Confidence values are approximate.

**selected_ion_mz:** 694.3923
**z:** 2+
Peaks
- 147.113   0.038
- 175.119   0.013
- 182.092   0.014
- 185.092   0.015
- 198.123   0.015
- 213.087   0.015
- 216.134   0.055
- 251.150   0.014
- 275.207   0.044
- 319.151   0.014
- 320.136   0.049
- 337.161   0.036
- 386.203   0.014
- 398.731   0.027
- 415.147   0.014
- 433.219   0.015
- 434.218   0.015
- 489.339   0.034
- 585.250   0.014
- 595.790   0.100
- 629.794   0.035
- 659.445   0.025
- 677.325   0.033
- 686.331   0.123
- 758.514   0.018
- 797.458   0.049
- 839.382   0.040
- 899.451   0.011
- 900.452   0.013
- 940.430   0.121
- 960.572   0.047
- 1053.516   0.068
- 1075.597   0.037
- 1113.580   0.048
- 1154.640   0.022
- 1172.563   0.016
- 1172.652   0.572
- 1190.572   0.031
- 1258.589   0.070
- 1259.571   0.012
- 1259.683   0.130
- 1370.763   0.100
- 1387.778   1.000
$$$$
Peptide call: KSPDSDVAVTLKK
How sure: 99%
Modifications: none; Calculated mass: 1386.7718 Da; Precursor mass error: -1.3 ppm; Matched intensity: 67%; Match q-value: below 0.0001; From protein: Eukaryotic translation initiation factor 5B (Eif5b, Q05D44); Residues: 762-774; Precursor neutral mass: 1386.770 Da
Fragment assignments: 1387.78 parent; 1172.65 y11; 1259.68 y12; 216.13 b2; 1113.58 b11; 960.57 y9; 275.21 y2; 147.11 y1; 1075.60 y10; 489.34 y4; 659.45 y6; 1154.64 y11-H2O; 758.51 y7; 198.12 b2-H2O; 585.25 internal PDSDVA; 415.15 internal PDSD; 899.45 b9

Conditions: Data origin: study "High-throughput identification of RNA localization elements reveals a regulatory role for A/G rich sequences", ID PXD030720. Taxon: Mus musculus. Protein digestion was performed with trypsin. The instrument was Q Exactive HF. Multiply charged fragments may be listed at their singly charged m/z, since the data were charge-deconvoluted.